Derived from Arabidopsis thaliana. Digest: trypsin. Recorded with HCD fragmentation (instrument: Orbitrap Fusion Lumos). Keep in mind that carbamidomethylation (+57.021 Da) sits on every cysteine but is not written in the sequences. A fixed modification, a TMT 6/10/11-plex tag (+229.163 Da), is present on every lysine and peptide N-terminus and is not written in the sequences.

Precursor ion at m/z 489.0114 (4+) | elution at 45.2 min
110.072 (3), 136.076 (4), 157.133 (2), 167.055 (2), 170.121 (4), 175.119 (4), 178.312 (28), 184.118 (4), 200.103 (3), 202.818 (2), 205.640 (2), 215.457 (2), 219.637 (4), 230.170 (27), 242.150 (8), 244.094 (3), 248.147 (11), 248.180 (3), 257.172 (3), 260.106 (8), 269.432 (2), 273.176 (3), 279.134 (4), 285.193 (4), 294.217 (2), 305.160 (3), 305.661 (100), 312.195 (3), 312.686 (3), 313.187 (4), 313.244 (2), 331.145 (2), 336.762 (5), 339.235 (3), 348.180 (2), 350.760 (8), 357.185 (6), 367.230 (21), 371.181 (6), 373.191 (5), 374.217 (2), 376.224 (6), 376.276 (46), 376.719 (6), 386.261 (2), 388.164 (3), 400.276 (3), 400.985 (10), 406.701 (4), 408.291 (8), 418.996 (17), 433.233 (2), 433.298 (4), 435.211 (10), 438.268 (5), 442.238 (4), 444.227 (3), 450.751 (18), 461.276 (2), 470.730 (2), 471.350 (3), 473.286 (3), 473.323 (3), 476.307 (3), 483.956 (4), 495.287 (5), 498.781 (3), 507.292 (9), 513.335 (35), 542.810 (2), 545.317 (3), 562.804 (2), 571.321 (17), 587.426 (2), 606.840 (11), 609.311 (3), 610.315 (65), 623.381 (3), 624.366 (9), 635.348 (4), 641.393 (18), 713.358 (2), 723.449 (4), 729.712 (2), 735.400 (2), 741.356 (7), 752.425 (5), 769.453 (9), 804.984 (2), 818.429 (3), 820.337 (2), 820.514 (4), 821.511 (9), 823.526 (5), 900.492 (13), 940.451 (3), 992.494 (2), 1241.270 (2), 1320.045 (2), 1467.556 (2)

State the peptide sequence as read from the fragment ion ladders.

The precursor has m/z 489.0114 and charge 4+, which gives a neutral mass of 1952.016 Da.

y ions read from the C-terminal end; the starting point is water plus a proton (19.018):
y1 376.276: +357.258 = K(+229.16)
y2 513.335: +137.059 = H
y3 641.393: +128.058 = Q
y4 769.453: +128.060 = Q
y5 900.492: +131.039 = M
What remains between the final y ion and the whole peptide (MH+)? 1052.53 = residues left unassigned

b ladder from the N-terminus, baseline proton = 1.007:
b1 367.230: +366.223 = H with the terminal +229.16
b2 438.268: +71.038 = A
b3 495.287: +57.019 = G
b4 610.315: +115.028 = D
b5 741.356: +131.041 = M
b 940.451: +199.095 = a gap that could be A + Q

Joining the ladders at b 940.451 and y 900.492: 113.09 = L/I

From these steps alone: HAGDM<gap 199.095>LMQQHK. L stands for leucine or isoleucine, which have the same mass.

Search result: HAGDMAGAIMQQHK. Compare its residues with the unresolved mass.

Gap 199.095 -> AGA (199.096)
The whole peptide comes to 1952.013 Da, against 1952.016 measured.

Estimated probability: 99%
Peak identities:
b4^2+ 305.661
b4 610.315
y1 376.276
y2 513.335
cleaved tag 230.170
b1 367.230
y3 641.393
y5^2+ 450.751
y8^2+ 571.321
y5 900.492
y9^2+ 606.840
b3^2+ 248.147
b7^2+ 435.211
y4 769.453
y6^2+ 507.292
y3-NH3 624.366
int MQ 260.106
int GAI 242.150
b5 741.356
b5^2+ 371.181
y4-NH3^2+ 376.719
y4-NH3 752.425
b2 438.268
b3 495.287
int IMQ 373.191
b2^2+ 219.637
b6^2+ 406.701
int AGAI 313.187
y5-NH3^2+ 442.238
b1^2+ 184.118
imm. H 110.072
int AGA 200.103
b8 940.451
y3-NH3^2+ 312.686
y2^2+ 257.172
int AIMQ 444.227
int AGD 244.094
int MQQ 388.164
y6-NH3^2+ 498.781
a1 339.235
y3-H2O 623.381
y7^2+ 542.810
y8-NH3^2+ 562.804
b8^2+ 470.730
a5 713.358
int MAGA 331.145